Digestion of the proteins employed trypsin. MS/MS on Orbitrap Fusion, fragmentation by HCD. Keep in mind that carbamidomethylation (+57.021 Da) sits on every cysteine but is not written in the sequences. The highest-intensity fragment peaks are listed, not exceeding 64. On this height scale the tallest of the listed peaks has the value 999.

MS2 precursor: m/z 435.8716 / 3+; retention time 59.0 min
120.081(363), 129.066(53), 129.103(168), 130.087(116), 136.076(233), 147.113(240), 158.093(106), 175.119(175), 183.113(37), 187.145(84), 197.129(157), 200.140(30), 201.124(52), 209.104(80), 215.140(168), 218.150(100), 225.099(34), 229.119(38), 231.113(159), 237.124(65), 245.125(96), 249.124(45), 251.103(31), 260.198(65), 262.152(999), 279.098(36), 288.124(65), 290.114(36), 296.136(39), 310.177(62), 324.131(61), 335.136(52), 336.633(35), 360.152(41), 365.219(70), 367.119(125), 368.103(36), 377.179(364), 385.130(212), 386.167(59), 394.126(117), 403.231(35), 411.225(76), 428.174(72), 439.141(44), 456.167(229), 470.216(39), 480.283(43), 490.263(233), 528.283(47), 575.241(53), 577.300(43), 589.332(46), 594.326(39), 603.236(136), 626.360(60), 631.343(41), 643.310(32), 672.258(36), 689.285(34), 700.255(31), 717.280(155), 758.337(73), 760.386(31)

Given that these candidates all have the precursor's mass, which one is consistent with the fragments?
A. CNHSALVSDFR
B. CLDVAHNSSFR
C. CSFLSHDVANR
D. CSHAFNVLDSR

Answer: D
Per candidate, the matched b and y ions number 1 for A, 1 for B, 1 for C and 9 for D.

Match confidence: very high
Fragment annotation: immonium F 120.081 | y1-NH3+ 158.093 | y1+ 175.119 | int. LD-CO 201.124 | int. HA 209.104 | int. SH 225.099 | int. LD 229.119 | y4-NH3++ 237.124 | y2-NH3+ 245.125 | y2+ 262.152 | int. SHA 296.136 | y3-NH3+ 360.152 | b3-H2O+ 367.119 | y3+ 377.179 | b3+ 385.130 | a4+ 428.174 | b4+ 456.167 | int. HAFN 470.216 | y4+ 490.263 | a5+ 575.241 | y5+ 589.332 | b5+ 603.236 | a6+ 689.285 | b6-NH3+ 700.255 | b6+ 717.280